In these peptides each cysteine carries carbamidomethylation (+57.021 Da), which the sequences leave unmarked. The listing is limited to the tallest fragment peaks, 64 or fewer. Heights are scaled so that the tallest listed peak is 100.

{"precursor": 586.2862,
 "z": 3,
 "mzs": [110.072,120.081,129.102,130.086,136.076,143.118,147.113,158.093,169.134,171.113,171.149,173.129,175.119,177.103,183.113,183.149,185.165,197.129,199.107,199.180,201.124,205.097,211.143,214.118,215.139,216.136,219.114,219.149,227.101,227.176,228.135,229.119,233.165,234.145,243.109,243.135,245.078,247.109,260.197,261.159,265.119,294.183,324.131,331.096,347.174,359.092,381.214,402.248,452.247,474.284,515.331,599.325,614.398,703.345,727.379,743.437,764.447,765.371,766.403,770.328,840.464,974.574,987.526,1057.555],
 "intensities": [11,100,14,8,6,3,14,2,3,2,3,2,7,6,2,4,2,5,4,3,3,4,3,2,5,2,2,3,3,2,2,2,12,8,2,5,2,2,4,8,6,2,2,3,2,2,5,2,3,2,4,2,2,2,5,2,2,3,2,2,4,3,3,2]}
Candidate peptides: {"FGNQADHFLGAFAFSK": "99%"}
Mods: none; Chemical formula: C83H113N21O22; Monoisotopic mass: 1755.8369 Da; Explained intensity: 65%; Bonds covered: 9 of 15; Measured neutral mass: 1755.837 Da; Order taken from the database: F1-G2, N3-H7, G10-A11
Peak labels: y1+ = 147.11, y2+ = 234.15, y3+ = 381.21, y4+ = 452.25, y5+ = 599.33, y7+ = 727.38, y8+ = 840.46, y9+ = 987.53, b2+ = 205.10, b7+ = 770.33, y1-H2O+ = 129.10, y1-NH3+ = 130.09, y2-H2O+ = 216.14, a2+ = 177.10, LG-CO internal = 143.12, LG internal = 171.11, AF internal = 219.11, FL-CO internal = 233.17, NQ internal = 243.11, FL internal = 261.16, ADH internal = 324.13, GAFA internal = 347.17, immonium H = 110.07, immonium F = 120.08

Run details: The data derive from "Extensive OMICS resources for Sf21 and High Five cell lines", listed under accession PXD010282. Species in the dataset: Spodoptera frugiperda and Trichoplusia ni. The sample: strain: Sf21; material: cells; extract: tryptic peptides, high pH reversed-phase prefractionated; method: MaxQuant Andromeda peak list, HCD FTMS. The proteins underwent trypsin digestion. The peak lists were processed by MaxQuant, which moves fragments of known charge to their 1+ m/z.